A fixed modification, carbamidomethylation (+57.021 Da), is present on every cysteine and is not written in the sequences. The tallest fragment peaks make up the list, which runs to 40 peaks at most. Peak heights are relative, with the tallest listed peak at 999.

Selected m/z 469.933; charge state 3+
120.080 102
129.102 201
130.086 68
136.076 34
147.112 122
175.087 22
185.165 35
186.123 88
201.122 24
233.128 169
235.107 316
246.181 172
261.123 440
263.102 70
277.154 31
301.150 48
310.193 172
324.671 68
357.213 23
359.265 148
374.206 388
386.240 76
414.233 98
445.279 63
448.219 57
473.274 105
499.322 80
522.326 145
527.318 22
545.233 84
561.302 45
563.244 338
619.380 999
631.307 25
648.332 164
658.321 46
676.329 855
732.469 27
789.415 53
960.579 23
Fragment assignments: 147.112 is y1, 246.181 is y2, 359.265 is y3, 522.326 is y4, 619.380 is y5, 310.193 is y5^2+, 732.469 is y6, 960.579 is y8, 263.102 is b2, 448.219 is b4, 563.244 is b5, 676.329 is b6, 789.415 is b7, 129.102 is y1-H2O, 130.086 is y1-NH3, 545.233 is b5-H2O, 658.321 is b6-H2O, 235.107 is a2, 648.332 is a6, 186.123 is int GK, 233.128 is int PY-CO, 261.123 is int PY, 277.154 is int YI, 301.150 is int GKD, 357.213 is int KDI, 374.206 is int IPY, 414.233 is int GKDI, 473.274 is int PYIV, 120.080 is F immonium, 136.076 is Y immonium
Call: DFGKDIIPYIVK
Probability: 99%
Formula: C68H106N14O18
Calculated monoisotopic mass: 1406.7810 Da
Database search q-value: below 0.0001
Measured neutral mass: 1406.777 Da

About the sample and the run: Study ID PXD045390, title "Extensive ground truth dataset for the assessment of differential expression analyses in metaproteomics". The enzyme used for digestion was trypsin. Peptides were fragmented with HCD and the spectra were recorded on Orbitrap Exploris 480.